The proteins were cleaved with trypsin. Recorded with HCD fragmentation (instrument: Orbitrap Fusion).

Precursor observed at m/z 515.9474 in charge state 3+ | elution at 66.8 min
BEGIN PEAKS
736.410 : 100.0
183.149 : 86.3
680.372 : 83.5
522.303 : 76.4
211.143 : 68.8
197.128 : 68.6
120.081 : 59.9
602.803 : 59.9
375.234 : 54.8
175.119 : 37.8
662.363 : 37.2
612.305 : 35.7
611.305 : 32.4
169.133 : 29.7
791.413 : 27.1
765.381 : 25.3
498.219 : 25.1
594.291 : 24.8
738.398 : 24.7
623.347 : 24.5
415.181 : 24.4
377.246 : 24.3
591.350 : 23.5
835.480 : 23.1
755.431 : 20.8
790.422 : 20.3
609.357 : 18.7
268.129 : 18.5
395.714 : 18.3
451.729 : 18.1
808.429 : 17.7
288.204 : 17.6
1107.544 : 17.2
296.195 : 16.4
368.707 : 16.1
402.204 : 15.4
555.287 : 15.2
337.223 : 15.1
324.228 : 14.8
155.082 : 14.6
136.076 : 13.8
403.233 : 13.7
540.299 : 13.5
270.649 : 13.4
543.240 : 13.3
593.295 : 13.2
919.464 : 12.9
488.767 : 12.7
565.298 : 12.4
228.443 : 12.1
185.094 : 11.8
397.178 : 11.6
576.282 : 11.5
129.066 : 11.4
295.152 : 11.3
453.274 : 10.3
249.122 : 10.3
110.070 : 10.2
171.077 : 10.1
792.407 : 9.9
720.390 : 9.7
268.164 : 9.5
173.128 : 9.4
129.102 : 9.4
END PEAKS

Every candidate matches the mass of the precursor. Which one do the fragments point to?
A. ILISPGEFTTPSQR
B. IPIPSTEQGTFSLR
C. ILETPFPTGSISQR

B
How many b and y ions match? 1 for A, 11 for B and 1 for C.

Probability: 0.99
Fragment annotation: 120.081 is imm(F) | 175.119 is y1 | 183.149 is a2 | 185.094 is int PS | 211.143 is b2 | 249.122 is int TF | 288.204 is y2 | 324.228 is b3 | 375.234 is y3 | 395.714 is y7-18^2 | 415.181 is int PSTE | 522.303 is y4 | 543.240 is int PSTEQ | 591.350 is b6-18 | 602.803 is y11-18^2 | 609.357 is b6 | 623.347 is y5 | 662.363 is y6-18 | 680.372 is y6 | 720.390 is b7-18 | 738.398 is b7 | 790.422 is y7-18 | 791.413 is y7-17 | 808.429 is y7 | 919.464 is y8-18 | 1107.544 is y10-18